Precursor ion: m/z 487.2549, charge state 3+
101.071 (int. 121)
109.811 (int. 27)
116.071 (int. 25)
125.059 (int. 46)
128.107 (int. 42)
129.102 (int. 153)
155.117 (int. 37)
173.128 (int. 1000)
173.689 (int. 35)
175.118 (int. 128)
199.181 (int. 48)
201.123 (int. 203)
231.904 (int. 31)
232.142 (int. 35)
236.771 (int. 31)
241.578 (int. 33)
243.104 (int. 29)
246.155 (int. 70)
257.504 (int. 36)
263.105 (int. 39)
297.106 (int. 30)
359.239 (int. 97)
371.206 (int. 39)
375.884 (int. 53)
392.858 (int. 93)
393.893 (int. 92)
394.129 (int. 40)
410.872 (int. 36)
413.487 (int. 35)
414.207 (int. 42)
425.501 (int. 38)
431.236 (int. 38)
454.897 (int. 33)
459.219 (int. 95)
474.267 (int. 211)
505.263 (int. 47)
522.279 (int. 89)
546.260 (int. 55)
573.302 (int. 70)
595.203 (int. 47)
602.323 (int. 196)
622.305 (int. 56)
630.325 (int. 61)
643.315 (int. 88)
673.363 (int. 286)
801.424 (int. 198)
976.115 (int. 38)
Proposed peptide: TVDTK(+114.04)QAQDLAR [very high, 99%]
PTMs: a diglycine remnant of ubiquitin on K5
Calculated monoisotopic mass: 1458.7427 Da
Precursor mass error: +0.1 ppm
Cleavages seen: 9 of 11
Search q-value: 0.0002
Protein match: GTPase KRas (KRAS, P01116)
What each peak is: 101.071 [immonium Q] | 173.128 [a2] | 175.118 [y1] | 201.123 [b2] | 246.155 [y2] | 359.239 [y3] | 371.206 [internal-K(+114.04)Q] | 459.219 [internal-DTK(+114.04)] | 474.267 [y4] | 522.279 [y8++] | 602.323 [y5] | 630.325 [y10++] | 643.315 [b11++] | 673.363 [y6] | 801.424 [y7]

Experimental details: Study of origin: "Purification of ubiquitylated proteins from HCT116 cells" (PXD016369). Sample origin: Homo sapiens. Proteolysis: trypsin. MS/MS acquired on Q Exactive.